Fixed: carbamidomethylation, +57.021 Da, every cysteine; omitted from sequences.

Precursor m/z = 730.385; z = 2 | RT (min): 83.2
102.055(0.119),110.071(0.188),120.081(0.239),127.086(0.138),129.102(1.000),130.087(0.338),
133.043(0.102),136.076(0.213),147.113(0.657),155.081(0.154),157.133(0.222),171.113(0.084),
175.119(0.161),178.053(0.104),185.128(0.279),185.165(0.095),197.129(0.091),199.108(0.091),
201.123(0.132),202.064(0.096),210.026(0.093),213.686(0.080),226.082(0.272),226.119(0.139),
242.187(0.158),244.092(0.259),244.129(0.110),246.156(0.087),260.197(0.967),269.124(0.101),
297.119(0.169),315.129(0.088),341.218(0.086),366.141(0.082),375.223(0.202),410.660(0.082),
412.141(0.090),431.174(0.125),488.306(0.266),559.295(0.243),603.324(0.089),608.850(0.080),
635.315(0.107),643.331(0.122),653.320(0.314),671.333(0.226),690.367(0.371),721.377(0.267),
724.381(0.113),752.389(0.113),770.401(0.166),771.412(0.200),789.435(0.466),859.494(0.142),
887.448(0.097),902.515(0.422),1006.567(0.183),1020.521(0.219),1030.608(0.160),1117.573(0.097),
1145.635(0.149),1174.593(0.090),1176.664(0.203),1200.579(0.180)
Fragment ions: 147.113 = y1; 260.197 = y2; 375.223 = y3; 488.306 = y4; 603.324 = y5; 690.367 = y6; 789.435 = y7; 902.515 = y8; 1030.608 = y9; 1145.635 = y10; 608.850 = y11 2+; 244.092 = b2; 315.129 = b3; 671.333 = b6; 770.401 = b7; 1200.579 = b11; 129.102 = y1-H2O; 130.087 = y1-NH3; 242.187 = y2-H2O; 771.412 = y7-H2O; 226.082 = b2-H2O; 297.119 = b3-H2O; 412.141 = b4-H2O; 653.320 = b6-H2O; 752.389 = b7-H2O; 102.055 = a1; 721.377 = precursor-H2O 2+; 244.129 = DK internal; 431.174 = SDLD internal
Possible peptides:
1. ENADKLVSDLDLK - confident, 99%
Mods: none | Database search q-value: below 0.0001 | Measured neutral mass: 1458.755 Da | Order not shown by the fragments: E1-N2
Probably co-isolated: ALVGLFNGQTALKK [z=2] - 185.128 = b2; 341.218 = b4; 859.494 = y8; 1006.567 = y9; 1176.664 = y11

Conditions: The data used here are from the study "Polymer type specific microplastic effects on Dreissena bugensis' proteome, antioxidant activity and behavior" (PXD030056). Sampled organism(s): Dreissena rostriformis bugensis. Sample details: material: digestive gland. Proteolysis was carried out with trypsin. Analysis was carried out on Q Exactive HF-X.